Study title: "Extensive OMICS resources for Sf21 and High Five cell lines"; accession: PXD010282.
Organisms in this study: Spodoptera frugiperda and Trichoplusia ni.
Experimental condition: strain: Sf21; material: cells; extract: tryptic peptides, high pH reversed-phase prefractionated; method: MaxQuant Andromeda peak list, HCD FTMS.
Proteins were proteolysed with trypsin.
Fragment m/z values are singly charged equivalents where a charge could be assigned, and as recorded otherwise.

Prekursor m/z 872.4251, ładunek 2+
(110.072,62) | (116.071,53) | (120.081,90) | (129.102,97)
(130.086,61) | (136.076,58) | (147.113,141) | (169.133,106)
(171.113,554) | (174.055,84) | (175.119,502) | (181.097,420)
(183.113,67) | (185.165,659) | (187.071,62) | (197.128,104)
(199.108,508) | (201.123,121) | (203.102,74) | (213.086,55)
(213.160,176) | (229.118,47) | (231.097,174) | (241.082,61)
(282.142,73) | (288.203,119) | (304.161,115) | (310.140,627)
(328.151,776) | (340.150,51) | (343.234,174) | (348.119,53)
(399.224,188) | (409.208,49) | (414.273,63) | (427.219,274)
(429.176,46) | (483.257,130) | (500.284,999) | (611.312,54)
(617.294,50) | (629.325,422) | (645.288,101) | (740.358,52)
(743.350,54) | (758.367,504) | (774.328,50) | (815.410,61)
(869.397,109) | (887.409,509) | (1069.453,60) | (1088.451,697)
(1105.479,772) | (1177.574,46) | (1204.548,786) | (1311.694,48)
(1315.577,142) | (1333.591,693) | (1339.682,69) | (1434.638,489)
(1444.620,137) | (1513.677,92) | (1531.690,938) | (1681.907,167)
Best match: LVPTEVW(diox)EEEPVER
P(correct): 90%
Elemental formula: C77H118N18O28
Calculated mass: 1742.8363 Da
Precursor error: -0.4 ppm
Backbone bonds with an ion: 11 of 13
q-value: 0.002
Measured neutral mass: 1742.836 Da
Peak labels: 175.119 [y1] | 304.161 [y2] | 500.284 [y4] | 629.325 [y5] | 758.367 [y6] | 887.409 [y7] | 1105.479 [y8] | 1204.548 [y9] | 1333.591 [y10] | 1434.638 [y11] | 1531.690 [y12] | 213.160 [b2] | 483.257 [y4-NH3] | 611.312 [y5-H2O] | 740.358 [y6-H2O] | 869.397 [y7-H2O] | 1088.451 [y8-NH3] | 1315.577 [y10-H2O] | 1513.677 [y12-H2O] | 185.165 [a2] | 169.133 [int. VP-CO] | 171.113 [int. PT-CO] | 181.097 [int. PT-H2O] | 197.128 [int. VP] | 199.108 [int. PT] | 201.123 [int. EV-CO] | 203.102 [int. TE-CO] | 213.086 [int. TE-H2O] | 229.118 [int. EV] | 231.097 [int. TE] | 310.140 [int. PTE-H2O] | 328.151 [int. PTE] | 348.119 [int. W(diox)E] | 427.219 [int. VPTE] | 645.288 [int. PTEVW(diox)] | 774.328 [int. PTEVW(diox)E]